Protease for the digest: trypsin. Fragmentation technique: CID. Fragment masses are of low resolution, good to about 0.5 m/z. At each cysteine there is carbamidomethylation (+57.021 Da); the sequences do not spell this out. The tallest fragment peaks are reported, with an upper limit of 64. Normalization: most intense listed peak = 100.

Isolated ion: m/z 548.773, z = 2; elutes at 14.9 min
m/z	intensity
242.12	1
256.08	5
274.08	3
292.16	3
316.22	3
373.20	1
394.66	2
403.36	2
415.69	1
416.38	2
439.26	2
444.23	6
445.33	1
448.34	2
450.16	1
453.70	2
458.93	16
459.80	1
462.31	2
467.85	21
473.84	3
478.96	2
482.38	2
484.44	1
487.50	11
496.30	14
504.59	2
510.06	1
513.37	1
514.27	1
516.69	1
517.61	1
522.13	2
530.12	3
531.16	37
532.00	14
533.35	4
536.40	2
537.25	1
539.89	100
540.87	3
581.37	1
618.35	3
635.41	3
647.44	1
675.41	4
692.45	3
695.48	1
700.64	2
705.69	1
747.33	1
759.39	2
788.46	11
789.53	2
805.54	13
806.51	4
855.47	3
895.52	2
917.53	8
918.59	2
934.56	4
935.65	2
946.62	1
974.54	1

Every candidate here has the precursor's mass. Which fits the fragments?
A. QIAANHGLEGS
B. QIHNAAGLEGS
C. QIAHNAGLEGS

Answer: C

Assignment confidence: 99%
Identified fragments: 274.08 y3-18, 292.16 y3, 444.23 y5-18, 445.33 y5-18 13C, 458.93 b9-18(2+), 467.85 b9(2+), 487.50 b10-18(2+), 496.30 b10(2+), 533.35 y6, 539.89 p-18(2+), 618.35 b6-17, 635.41 b6, 675.41 b7-17, 692.45 b7, 788.46 b8-17, 789.53 b8-17 13C, 805.54 b8, 806.51 b8 13C, 855.47 y9, 917.53 b9-17, 918.59 b9-17 13C, 934.56 b9, 935.65 b9 13C